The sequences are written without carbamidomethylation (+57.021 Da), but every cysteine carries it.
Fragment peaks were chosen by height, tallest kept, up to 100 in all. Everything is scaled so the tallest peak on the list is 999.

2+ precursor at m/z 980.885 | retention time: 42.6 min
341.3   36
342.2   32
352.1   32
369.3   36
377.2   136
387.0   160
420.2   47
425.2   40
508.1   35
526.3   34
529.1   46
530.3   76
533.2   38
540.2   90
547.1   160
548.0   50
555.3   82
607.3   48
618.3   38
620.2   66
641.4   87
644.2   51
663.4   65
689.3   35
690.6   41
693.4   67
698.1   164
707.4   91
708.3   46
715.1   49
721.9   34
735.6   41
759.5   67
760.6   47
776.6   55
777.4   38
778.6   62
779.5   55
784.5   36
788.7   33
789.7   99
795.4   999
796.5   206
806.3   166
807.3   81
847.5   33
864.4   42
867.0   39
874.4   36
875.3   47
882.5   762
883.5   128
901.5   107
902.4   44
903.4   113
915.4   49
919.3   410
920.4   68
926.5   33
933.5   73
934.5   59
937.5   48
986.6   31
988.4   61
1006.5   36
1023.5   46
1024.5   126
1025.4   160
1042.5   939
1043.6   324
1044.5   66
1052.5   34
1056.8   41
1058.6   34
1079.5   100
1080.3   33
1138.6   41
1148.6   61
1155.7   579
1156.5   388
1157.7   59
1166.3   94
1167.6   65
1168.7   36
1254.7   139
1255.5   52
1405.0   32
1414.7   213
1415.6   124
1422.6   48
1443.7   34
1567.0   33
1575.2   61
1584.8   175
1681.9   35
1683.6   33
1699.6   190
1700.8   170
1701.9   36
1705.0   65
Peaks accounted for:
377.2	y3 +N[+0.9840]SR
540.2	y4 +Y
641.4	y5 +T
698.1	y6 +G
795.4	y7 +P
882.5	y8 +S
1042.5	y9 +C
1155.7	y10 +I
1254.7	y11 +V
1414.7	y12 +C
387.0	b3 +CPE
547.1	b4 +C
707.4	b5 +C
806.3	b6 +V
919.3	b7 +I
1079.5	b8 +C
1166.3	b9 +S
1584.8	b13
1699.6	b14 +N[+0.9840]
864.4	y8-18
1024.5	y9-18
1025.4	y9-17
369.3	b3-18
529.1	b4-18
689.3	b5-18
548.0	b4 isotope
708.3	b5 isotope
796.5	y7 isotope
807.3	b6 isotope
883.5	y8 isotope
920.4	b7 isotope
1043.6	y9 isotope
1080.3	b8 isotope
1156.5	y10 isotope
1415.6	y12 isotope
1700.8	b14 isotope
Interpretation: CPECCVICSPGTYN[+0.9840]SR
Estimated confidence: 98%
Lower-ranked matches: none close
Formula: C77H121N23O29S4; Bond coverage: 12 of 15; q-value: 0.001

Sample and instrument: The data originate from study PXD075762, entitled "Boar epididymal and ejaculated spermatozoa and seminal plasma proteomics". Sample organism: Sus scrofa domesticus. Sample conditions: strain: Pietrain; material: epididymal spermatozoa; health: mature fertile; fraction: gel band 18; extract: SDS extraction, SDS-PAGE in-gel tryptic digest. The proteins were cleaved with trypsin. Spectra from LTQ Orbitrap Velos, fragmentation method CID. Fragment m/z values are accurate only to about 0.5.